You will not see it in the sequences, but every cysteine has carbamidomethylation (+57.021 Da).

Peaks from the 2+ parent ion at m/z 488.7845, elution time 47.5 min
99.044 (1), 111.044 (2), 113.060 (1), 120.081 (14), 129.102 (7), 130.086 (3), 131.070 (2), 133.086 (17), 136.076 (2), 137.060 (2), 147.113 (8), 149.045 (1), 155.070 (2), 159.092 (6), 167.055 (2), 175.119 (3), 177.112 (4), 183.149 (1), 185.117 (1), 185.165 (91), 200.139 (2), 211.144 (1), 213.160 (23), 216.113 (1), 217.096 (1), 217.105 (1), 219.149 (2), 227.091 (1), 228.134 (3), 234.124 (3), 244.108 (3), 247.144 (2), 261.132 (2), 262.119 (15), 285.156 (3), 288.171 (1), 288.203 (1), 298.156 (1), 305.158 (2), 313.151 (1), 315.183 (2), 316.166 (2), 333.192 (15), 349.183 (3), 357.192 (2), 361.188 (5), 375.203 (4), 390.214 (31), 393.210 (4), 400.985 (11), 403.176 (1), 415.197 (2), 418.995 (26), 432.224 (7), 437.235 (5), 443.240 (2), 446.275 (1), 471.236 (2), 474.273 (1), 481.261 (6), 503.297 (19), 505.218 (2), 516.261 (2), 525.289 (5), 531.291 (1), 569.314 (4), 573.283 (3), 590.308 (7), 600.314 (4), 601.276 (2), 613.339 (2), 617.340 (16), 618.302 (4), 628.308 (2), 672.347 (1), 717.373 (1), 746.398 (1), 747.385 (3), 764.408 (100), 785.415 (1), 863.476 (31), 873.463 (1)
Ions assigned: 764.408 (y6) | 185.165 (a2) | 863.476 (y7) | 390.214 (y3) | 213.160 (b2) | 503.297 (y4) | 617.340 (y5) | 333.192 (y2) | 262.119 (int FN) | 120.081 (imm(F)) | 147.113 (y1) | 432.224 (int FNIG) | 129.102 (y1-H2O) | 159.092 (imm(W)) | 361.188 (int VFN) | 375.203 (int FNI) | 600.314 (y5-NH3) | 244.108 (int GW) | 228.134 (int NI) | 130.086 (y1-NH3) | 285.156 (int NIG) | 747.385 (y6-NH3) | 234.124 (int FN-CO) | 219.149 (int VF-CO) | 357.192 (int IGW) | 471.236 (int NIGW) | 200.139 (int NI-CO) | 316.166 (y2-NH3) | 247.144 (int VF) | 315.183 (y2-H2O) | 216.113 (int GW-CO) | 446.275 (a4) | 474.273 (b4)
Peptide: IVFNIGWK
Match confidence: 99%
Could also be: nothing close
Mods: none
Chemical formula: C49H73N11O10
Theoretical neutral mass: 975.5542 Da
Precursor error: +0.3 ppm
Explained intensity: 73%
Observed mass: 975.554 Da
Stretches of unproven order: none

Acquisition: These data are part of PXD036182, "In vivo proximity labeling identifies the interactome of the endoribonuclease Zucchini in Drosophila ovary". Species: Drosophila melanogaster. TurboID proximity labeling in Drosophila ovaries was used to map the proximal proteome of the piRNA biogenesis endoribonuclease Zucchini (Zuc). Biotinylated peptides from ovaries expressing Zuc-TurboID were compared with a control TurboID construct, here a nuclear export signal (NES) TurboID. Protein cleavage by trypsin. Acquired on Orbitrap Eclipse with HCD.